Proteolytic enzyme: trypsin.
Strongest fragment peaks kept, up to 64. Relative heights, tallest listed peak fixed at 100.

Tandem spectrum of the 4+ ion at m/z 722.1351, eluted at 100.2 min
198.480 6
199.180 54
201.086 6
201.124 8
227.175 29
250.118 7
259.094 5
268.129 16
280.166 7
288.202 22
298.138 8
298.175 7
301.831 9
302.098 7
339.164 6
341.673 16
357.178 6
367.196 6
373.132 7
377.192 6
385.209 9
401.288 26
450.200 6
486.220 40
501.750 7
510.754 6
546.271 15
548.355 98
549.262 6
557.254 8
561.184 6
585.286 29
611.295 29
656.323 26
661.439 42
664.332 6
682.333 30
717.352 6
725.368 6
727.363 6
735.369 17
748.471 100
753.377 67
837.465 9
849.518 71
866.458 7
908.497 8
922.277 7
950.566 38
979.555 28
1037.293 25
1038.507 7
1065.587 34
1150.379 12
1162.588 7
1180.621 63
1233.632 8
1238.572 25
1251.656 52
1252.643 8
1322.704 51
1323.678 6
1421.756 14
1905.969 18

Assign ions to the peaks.
288.202 y2 +LR, 401.288 y3 +L, 548.355 y4 +F, 661.439 y5 +L, 748.471 y6 +S, 849.518 y7 +T, 950.566 y8 +T, 1065.587 y9 +D, 1180.621 y10 +D, 1251.656 y11 +A, 1322.704 y12 +A, 1421.756 y13 +V, 227.175 b2 +LL, 837.465 b8, 908.497 b9 +A, 979.555 b10 +A, 1233.632 y11-H2O, 199.180 a2, 201.086 internal EA, 201.124 internal LS, 280.166 internal PLS-H2O, 298.138 internal PEA, 298.175 internal PLS, 302.098 internal ADD, 357.178 internal APST, 373.132 internal AADD, 385.209 internal PLSS, 486.220 internal PSTAE, 585.286 internal PSTAEV

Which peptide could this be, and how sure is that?
LLPLSSPEAAPSTAEVAADDTTSLFLLR, probability 99%

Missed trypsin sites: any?
No, none.

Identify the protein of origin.
Sec39 domain-containing protein (SMACR_04042, A0A8S8ZZ44), residues 109 to 136.